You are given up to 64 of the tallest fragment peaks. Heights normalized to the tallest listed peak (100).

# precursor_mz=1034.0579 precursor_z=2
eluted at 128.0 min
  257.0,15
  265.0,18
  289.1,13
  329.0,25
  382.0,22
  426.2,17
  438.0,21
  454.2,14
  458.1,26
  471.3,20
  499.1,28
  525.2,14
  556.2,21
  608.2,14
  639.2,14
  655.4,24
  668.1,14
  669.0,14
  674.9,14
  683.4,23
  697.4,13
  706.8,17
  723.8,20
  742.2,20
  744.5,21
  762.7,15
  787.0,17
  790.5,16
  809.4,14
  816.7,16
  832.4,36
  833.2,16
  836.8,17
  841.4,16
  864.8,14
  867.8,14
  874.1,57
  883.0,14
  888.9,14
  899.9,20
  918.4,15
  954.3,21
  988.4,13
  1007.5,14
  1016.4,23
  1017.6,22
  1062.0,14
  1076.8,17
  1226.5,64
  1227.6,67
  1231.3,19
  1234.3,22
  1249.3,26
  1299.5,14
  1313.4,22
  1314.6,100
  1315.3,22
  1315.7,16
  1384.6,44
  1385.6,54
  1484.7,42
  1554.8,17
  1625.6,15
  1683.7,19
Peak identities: y10 at 1016.4, y12 +PL at 1226.5, y13 +S at 1313.4, y14 +A at 1384.6, y15++ +V at 742.2, y16 +A at 1554.8, b7 at 683.4, b9 +AS at 841.4, a6 or y11-H2O++ at 556.2
Rank 1: LAAEQAVASPLLEGVDLSGAR
Certainty: high, 90%
Other possibilities: n/a
Mods: none
Error: +0.2 ppm
Explained intensity: 17%
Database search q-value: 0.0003
Protein's organism: Cupriavidus necator
Precursor neutral mass: 2066.101 Da
Order taken from the database: L1-Q5, P10-L11, L12-R21

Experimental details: Organism: Cupriavidus necator H16. Conditions of this sample: strain: H16 (ATCC 17699); material: cell pellet; medium: defined minimal medium DSM 55 modified. The proteins were cleaved with trypsin. Instrument = Orbitrap Fusion Lumos. Fragments were measured at unit resolution, so match them within 0.5 m/z.